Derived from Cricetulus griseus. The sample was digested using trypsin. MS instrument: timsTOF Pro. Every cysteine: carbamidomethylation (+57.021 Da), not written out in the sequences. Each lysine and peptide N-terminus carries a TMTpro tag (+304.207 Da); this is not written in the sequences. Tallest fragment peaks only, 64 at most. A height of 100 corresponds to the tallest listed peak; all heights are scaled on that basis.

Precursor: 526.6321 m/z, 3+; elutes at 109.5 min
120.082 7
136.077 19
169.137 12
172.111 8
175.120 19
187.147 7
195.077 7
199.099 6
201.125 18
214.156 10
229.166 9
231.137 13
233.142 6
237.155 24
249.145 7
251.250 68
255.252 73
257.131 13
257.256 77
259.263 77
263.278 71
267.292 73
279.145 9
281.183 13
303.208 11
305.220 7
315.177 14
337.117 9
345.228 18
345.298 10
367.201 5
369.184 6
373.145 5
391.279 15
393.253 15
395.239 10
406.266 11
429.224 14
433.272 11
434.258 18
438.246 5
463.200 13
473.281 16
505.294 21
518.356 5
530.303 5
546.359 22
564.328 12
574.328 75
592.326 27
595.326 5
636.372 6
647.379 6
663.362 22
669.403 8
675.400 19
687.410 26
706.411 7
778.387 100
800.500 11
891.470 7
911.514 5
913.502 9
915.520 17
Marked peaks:
| m/z | ion |
|---|---|
| 175.120 | y1 +R |
| 345.228 | y3 +IG |
| 473.281 | y4 +Q |
| 574.328 | y5 +T |
| 687.410 | y6 +L |
| 800.500 | y7 +L |
| 915.520 | y8 +D |
| 434.258 | b1 +E |
| 505.294 | b2 +A |
| 592.326 | b3 +S |
| 663.362 | b4 +A |
| 778.387 | b5 +D |
| 891.470 | b6 +L |
| 669.403 | y6-H2O |
| 406.266 | a1 |
| 564.328 | a3 |
Interpretation: EASADLLTQIGR (confidence 99%)
Calculated mass: 1576.8745 Da
Precursor mass error: -0.0 ppm
Matched intensity: 32%
Bond coverage: 10 of 11
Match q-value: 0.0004
Protein: Transmembrane protein 109 (Tmem109, G3IE05)
Protein positions: 47-58
Organism: Cricetulus griseus